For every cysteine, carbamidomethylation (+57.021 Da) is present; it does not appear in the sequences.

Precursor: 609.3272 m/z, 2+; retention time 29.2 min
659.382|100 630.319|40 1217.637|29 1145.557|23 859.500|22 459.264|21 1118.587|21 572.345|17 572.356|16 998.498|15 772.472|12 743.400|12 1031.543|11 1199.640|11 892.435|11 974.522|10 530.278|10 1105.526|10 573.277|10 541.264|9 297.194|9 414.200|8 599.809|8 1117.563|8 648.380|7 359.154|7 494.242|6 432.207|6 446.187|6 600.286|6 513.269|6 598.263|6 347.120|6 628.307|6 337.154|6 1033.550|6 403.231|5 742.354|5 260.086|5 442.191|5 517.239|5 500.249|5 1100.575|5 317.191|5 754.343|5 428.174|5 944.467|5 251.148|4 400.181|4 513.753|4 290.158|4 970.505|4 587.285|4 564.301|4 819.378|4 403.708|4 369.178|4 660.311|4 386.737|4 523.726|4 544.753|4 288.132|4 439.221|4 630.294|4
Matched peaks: 659.382 -> y6 | 859.500 -> y8 | 459.264 -> y4 | 1118.587 -> y11 | 572.356 -> y5 | 772.472 -> y7 | 1031.543 -> y10 | 974.522 -> y9 | 541.264 -> b6-H2O | 359.154 -> b4 | 446.187 -> b5 | 347.120 -> internal SGDS | 260.086 -> internal SGD | 1100.575 -> y11-H2O | 428.174 -> b5-H2O | 944.467 -> b10 | 386.737 -> y7^2+
Rank 1: VSGDSISLGQVR (secure)
Elemental formula: C50H88N16O19
Calculated monoisotopic mass: 1216.6412 Da
Share of listed intensity explained: 42%
Bonds covered: 9 of 11
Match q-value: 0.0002
Protein: Membrane alanine aminopeptidase (CCNA_01202, A0A0H3C5Y0)
Species: Caulobacter vibrioides
Neutral mass: 1216.640 Da
Peptide ends: one end was not made by the enzyme

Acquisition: This one is from Caulobacter vibrioides NA1000. For digestion, trypsin was used. MS/MS acquired on timsTOF Pro.